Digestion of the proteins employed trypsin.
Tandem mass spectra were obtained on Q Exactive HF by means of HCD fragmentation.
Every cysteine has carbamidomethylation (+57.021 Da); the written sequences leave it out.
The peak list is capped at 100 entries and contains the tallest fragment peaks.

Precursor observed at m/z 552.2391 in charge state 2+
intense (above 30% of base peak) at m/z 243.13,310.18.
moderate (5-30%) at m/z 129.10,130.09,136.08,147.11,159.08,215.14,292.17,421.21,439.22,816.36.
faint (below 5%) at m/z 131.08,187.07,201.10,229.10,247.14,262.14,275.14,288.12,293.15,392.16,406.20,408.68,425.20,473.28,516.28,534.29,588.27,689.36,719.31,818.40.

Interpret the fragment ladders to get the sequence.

Converting the precursor at m/z 552.2391 (2+) to neutral mass gives 1102.464 Da.

y-ion series, C-terminus onward, starting at 19.018 (water plus a proton):
y1 147.11: +128.09 = K
y2 262.14: +115.03 = D
y3 425.20: +163.06 = Y
y4 588.27: +163.07 = Y
y5 719.31: +131.04 = M
y6 816.36: +97.05 = P
Going from the last y ion to the whole peptide (MH+): 287.11 = a gap consistent with T + W

Stepping through the b ions from the N-terminus, beginning from a proton (1.007):
b2 159.08: +158.07 = a gap consistent with A + S, or G + T
b3 288.12: +129.04 = E

Combined: [gap 158.07]EPMYYDK. These steps give only the mass of each gap.

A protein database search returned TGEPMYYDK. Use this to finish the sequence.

The gap of 158.07 is TG, calculated 158.069.
Whole peptide: calculated 1102.464 Da, measured 1102.464.

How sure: firm, 99%
Assigned peaks: 147.11 y1, 262.14 y2, 425.20 y3, 588.27 y4, 719.31 y5, 816.36 y6, 408.68 y6^2, 159.08 b2, 288.12 b3, 129.10 y1-H2O, 130.09 y1-NH3, 131.08 a2, 392.16 int. PMY, 136.08 imm. Y